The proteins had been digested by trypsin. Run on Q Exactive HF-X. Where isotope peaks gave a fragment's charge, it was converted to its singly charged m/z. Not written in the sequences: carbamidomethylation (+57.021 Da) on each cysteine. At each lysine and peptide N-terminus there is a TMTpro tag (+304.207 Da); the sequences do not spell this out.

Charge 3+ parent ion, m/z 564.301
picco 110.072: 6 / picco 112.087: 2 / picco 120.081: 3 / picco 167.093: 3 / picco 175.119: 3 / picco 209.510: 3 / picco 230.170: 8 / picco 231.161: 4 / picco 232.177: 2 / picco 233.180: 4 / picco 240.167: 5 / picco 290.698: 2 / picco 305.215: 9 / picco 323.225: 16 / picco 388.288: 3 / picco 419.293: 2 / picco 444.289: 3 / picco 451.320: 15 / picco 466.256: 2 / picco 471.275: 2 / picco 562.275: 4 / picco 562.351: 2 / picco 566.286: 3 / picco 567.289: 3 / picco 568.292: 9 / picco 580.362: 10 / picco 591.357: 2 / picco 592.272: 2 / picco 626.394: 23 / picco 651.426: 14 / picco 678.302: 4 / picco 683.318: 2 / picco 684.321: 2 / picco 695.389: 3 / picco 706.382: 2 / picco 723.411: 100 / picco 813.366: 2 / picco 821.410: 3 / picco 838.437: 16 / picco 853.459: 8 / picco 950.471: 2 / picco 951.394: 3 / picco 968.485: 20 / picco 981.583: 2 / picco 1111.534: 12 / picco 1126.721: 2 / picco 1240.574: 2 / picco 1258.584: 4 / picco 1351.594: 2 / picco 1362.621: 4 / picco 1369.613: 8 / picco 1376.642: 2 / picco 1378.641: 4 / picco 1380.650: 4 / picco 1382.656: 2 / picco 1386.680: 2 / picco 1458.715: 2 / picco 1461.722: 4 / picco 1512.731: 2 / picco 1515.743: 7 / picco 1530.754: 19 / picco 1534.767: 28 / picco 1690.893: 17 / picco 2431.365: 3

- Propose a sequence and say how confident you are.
  1. RFN(+0.98)DGTDEK (99%)

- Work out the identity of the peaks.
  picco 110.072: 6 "?" / picco 112.087: 2 "imm R-NH3" / picco 120.081: 3 "imm F" / picco 167.093: 3 "?" / picco 175.119: 3 "?" / picco 209.510: 3 "?" / picco 230.170: 8 "?" / picco 231.161: 4 "b1²⁺" / picco 232.177: 2 "?" / picco 233.180: 4 "?" / picco 240.167: 5 "?" / picco 290.698: 2 "?" / picco 305.215: 9 "intact tag" / picco 323.225: 16 "?" / picco 388.288: 3 "?" / picco 419.293: 2 "?" / picco 444.289: 3 "?" / picco 451.320: 15 "y1" / picco 466.256: 2 "?" / picco 471.275: 2 "?" / picco 562.275: 4 "?" / picco 562.351: 2 "y2-H2O" / picco 566.286: 3 "?" / picco 567.289: 3 "?" / picco 568.292: 9 "?" / picco 580.362: 10 "y2" / picco 591.357: 2 "b2-NH3" / picco 592.272: 2 "?" / picco 626.394: 23 "?" / picco 651.426: 14 "?" / picco 678.302: 4 "?" / picco 683.318: 2 "?" / picco 684.321: 2 "?" / picco 695.389: 3 "y3" / picco 706.382: 2 "b3-NH3" / picco 723.411: 100 "b3" / picco 813.366: 2 "?" / picco 821.410: 3 "b4-NH3" / picco 838.437: 16 "b4" / picco 853.459: 8 "y5" / picco 950.471: 2 "y6-H2O" / picco 951.394: 3 "?" / picco 968.485: 20 "y6" / picco 981.583: 2 "?" / picco 1111.534: 12 "b7" / picco 1126.721: 2 "?" / picco 1240.574: 2 "b8" / picco 1258.584: 4 "?" / picco 1351.594: 2 "?" / picco 1362.621: 4 "?" / picco 1369.613: 8 "?" / picco 1376.642: 2 "?" / picco 1378.641: 4 "?" / picco 1380.650: 4 "?" / picco 1382.656: 2 "?" / picco 1386.680: 2 "?" / picco 1458.715: 2 "?" / picco 1461.722: 4 "?" / picco 1512.731: 2 "?" / picco 1515.743: 7 "?" / picco 1530.754: 19 "?" / picco 1534.767: 28 "?" / picco 1690.893: 17 "precursor" / picco 2431.365: 3 "?"